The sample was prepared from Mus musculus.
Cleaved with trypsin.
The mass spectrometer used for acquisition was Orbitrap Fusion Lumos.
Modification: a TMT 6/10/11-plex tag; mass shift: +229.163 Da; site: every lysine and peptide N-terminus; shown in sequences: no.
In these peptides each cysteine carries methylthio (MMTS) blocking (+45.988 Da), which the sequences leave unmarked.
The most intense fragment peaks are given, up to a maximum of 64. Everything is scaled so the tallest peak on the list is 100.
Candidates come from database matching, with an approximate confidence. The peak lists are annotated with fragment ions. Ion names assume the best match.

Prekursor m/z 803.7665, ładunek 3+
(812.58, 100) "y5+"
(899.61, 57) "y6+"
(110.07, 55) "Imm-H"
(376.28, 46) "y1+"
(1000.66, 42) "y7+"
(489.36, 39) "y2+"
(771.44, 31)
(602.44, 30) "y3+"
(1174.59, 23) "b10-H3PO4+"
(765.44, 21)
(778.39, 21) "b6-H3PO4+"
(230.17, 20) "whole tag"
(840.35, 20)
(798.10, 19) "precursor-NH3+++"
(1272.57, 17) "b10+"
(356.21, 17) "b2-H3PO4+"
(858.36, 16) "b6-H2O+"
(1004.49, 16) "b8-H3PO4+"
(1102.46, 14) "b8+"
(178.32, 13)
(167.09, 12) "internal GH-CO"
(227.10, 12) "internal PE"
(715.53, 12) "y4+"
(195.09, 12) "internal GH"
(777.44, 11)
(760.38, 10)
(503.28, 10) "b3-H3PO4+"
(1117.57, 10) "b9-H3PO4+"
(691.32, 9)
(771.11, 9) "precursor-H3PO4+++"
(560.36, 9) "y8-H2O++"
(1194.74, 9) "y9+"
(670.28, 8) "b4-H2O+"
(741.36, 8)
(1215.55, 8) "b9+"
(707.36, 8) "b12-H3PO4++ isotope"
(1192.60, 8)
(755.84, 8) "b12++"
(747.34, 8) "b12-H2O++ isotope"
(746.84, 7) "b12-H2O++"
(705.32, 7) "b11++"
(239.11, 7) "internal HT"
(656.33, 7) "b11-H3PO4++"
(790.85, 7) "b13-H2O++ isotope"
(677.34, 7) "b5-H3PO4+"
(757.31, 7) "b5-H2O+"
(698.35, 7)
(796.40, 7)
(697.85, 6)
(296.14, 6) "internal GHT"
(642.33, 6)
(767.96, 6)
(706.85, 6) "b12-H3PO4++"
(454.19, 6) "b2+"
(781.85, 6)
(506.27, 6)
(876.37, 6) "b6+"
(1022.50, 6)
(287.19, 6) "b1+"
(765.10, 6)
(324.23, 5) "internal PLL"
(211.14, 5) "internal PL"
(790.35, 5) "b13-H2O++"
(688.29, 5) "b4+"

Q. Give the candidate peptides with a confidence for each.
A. GS[Phospho]FSSTPELGHTSPLLLK, firm, 99%

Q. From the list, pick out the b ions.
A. b1, b2, b4, b6, b8, b9, b10, b11 and b12.

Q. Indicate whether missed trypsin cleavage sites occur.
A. There are none.